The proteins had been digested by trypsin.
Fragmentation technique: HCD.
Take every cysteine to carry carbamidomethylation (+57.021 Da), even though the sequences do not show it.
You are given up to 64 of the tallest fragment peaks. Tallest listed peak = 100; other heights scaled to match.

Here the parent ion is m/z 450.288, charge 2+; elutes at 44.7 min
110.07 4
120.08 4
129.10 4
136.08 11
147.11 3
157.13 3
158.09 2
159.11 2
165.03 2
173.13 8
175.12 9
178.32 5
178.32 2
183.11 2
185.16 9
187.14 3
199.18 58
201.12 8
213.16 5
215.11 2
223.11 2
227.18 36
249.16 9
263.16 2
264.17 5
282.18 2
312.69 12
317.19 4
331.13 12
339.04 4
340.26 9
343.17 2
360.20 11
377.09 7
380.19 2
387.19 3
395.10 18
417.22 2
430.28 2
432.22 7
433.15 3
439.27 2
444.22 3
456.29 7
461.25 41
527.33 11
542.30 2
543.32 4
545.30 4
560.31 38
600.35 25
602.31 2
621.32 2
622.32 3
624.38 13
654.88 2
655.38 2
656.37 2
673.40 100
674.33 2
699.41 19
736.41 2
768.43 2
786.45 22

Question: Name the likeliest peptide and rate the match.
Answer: {"IILVTGAGR": "99%"}

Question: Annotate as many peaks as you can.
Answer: 175.12 [y1 +R] | 360.20 [y4 +GAG] | 461.25 [y5 +T] | 560.31 [y6 +V] | 673.40 [y7 +L] | 227.18 [b2 +II] | 340.26 [b3 +L] | 158.09 [y1-NH3] | 215.11 [y2-NH3] | 343.17 [y4-NH3] | 444.22 [y5-NH3] | 542.30 [y6-H2O] | 655.38 [y7-H2O] | 656.37 [y7-NH3] | 199.18 [a2] | 173.13 [int. VT-CO] | 183.11 [int. VT-H2O] | 185.16 [int. LV-CO] | 201.12 [int. VT] | 213.16 [int. LV]